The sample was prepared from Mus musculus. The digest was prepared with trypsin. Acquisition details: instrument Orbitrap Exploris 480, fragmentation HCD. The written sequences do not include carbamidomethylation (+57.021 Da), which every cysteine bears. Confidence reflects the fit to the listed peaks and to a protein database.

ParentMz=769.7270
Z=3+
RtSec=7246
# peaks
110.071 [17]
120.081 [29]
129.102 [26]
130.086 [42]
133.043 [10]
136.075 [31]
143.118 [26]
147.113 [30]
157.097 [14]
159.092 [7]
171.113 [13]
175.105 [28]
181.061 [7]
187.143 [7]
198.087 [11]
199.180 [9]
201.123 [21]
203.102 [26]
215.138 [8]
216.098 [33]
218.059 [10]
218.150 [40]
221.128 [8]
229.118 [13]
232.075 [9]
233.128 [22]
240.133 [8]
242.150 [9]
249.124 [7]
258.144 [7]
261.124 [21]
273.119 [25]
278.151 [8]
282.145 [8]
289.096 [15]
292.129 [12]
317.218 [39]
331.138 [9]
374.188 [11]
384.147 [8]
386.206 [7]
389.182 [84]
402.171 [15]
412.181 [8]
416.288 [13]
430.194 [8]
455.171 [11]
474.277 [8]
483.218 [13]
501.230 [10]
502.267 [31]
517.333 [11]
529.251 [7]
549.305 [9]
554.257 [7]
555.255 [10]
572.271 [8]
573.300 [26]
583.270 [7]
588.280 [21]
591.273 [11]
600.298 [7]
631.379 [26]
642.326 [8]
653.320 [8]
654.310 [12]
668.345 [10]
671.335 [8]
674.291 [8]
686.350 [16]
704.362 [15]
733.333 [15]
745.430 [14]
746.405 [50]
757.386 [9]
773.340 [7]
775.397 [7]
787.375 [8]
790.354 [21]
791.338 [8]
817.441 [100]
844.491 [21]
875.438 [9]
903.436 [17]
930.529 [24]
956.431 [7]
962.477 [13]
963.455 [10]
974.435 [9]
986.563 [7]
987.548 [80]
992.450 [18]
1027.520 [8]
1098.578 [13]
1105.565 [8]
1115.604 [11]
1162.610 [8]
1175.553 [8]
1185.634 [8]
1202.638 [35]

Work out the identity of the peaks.
y1 +K 147.113
y2 +A 218.150
y3 +V 317.218
y4 +V 416.288
y5 +T 517.333
y6 +N 631.379
y7 +D 746.405
y8 +A 817.441
y9 +L 930.529
y10 +G 987.548
y11 +Q 1115.604
y12 +S 1202.638
b2 +TT 203.102
b5 +PYQ 591.273
b6 +I 704.362
b7 +A 775.397
b9 +CG 992.450
y1-H2O 129.102
y1-NH3 130.086
y2-NH3 201.123
y11-NH3 1098.578
y11-H2O++ 549.305
b3-H2O 282.145
b6-H2O 686.350
b7-H2O 757.386
b9-H2O 974.435
a2 175.105
internal GI-CO 143.118
internal GI 171.113
internal SQ-H2O 198.087
internal SQ 216.098
internal CG 218.059
internal AC 232.075
internal PY-CO 233.128
internal GIS-H2O 240.133
internal QI 242.150
internal GIS 258.144
internal PY 261.124
internal SQG 273.119
internal ACG 289.096
internal YQ 292.129
internal GISQ 386.206
internal PYQ 389.182
internal DNTV 430.194
internal PYQI 502.267
internal PYQIA 573.300
internal PYQIAC 733.333
Imm-C(cam) 133.043
Imm-Y 136.075

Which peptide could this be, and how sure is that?
1) TTPYQIACGISQGLADNTVVAK (0.99)

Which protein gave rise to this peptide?
Threonine--tRNA ligase 1, cytoplasmic (Tars1, Q9D0R2), residues 99 to 120.